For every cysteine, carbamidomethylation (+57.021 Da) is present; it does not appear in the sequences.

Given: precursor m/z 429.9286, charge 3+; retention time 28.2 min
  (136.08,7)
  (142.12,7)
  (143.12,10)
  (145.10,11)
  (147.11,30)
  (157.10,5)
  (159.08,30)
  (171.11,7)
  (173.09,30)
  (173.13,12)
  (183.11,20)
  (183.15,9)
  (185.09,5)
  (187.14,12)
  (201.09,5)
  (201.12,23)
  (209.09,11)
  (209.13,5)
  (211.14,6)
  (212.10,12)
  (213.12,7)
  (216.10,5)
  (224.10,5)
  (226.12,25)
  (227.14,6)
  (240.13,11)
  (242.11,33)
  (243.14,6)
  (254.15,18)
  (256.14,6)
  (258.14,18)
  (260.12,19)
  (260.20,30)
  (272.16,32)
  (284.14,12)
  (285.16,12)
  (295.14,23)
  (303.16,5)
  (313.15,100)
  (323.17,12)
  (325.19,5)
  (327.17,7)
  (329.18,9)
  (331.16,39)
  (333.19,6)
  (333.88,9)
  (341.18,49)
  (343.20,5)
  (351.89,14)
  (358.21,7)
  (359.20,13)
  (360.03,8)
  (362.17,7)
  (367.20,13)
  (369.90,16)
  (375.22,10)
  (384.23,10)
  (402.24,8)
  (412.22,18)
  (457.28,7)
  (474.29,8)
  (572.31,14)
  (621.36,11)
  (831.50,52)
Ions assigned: 147.11 (y1) | 260.20 (y2) | 375.22 (y3) | 474.29 (y4) | 621.36 (y5) | 831.50 (y7) | 329.18 (b3) | 457.28 (b4) | 187.14 (a2)
Leading candidate: ITNKPIFVDLK
Conf.: 0.99
Could also be: n/a
Modified residues: none
Chemical formula: C61H102N14O16
Calculated monoisotopic mass: 1286.7598 Da
Intensity explained: 17%
Cleavages seen: 7 of 10
Precursor neutral mass: 1286.764 Da

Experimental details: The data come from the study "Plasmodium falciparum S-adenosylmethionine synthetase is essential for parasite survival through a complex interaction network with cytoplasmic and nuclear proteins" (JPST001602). Recorded for this sample: organism: Plasmodium falciparum; strain: NF54; extract: streptavidin pull-down of biotinylated proteins; method: nanoLC-MS/MS Orbitrap Exploris 480 DDA positive mode. Proteolysis was carried out with trypsin. Fragment ions were generated by HCD.